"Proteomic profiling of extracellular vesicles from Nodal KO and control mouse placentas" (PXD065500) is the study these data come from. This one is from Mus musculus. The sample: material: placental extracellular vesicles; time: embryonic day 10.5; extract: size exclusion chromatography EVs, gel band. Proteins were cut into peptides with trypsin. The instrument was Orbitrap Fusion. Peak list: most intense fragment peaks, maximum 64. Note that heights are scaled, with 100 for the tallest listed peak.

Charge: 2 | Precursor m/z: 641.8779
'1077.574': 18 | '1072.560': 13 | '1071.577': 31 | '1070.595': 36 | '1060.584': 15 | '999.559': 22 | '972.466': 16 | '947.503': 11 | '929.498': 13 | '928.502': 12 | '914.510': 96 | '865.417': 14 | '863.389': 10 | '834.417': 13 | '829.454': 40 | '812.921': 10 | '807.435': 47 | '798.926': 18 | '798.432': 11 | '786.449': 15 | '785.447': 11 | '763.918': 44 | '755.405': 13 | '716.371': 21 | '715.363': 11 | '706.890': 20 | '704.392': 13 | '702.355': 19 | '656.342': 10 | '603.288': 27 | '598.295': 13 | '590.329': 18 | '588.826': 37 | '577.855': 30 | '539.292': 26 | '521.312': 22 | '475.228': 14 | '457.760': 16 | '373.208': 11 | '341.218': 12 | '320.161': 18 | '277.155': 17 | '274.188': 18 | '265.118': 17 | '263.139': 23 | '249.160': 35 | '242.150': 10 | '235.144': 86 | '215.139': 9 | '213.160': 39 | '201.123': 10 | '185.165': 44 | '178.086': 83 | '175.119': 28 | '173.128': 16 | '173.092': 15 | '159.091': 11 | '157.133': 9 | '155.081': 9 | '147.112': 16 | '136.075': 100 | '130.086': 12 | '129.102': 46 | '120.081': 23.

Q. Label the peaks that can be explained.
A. 175.119 (y1); 274.188 (y2); 716.371 (y6); 829.454 (y7); 999.559 (y9); 1070.595 (y10); 213.160 (b2); 341.218 (b4); 185.165 (a2)

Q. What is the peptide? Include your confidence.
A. VLAGILNNVDVR
How sure: 99%

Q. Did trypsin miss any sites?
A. No missed sites.

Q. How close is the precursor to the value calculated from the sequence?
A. The calculated m/z equals 641.8775; accordingly, the error equals +0.6 ppm.